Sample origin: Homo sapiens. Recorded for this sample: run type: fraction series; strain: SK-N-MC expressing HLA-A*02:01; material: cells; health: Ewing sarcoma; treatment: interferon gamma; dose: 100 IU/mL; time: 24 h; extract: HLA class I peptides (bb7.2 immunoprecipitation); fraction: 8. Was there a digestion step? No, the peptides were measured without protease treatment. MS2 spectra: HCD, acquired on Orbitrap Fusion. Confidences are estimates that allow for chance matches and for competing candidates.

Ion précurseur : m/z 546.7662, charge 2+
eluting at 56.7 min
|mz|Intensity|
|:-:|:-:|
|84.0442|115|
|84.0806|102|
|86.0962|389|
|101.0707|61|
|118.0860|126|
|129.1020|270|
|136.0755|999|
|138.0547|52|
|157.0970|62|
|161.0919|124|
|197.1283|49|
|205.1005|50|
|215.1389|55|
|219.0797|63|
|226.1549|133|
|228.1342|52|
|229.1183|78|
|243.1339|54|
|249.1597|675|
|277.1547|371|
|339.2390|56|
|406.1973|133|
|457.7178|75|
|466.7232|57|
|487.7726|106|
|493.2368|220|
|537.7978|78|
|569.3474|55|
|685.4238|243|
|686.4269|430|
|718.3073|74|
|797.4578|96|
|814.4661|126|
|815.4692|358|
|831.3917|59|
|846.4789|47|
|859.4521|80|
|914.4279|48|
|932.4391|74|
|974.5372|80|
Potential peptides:
  AM(+15.99)LEEQLTAA	90%
Mods: oxidation on M2; Chemical formula: C45H77N11O18S; Calculated mass: 1091.5169 Da; Mass error: +0.9 ppm; Cleavages seen: 4 of 9; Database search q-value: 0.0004; Organism: Homo sapiens
Annotation:
ion	m/z
Imm-L/I	86.10
y2	161.09
Imm-E-H2O	84.04
b6	718.31
b8	932.44
b2	219.08
Imm-Q	101.07
b7	831.39
b8-H2O	914.43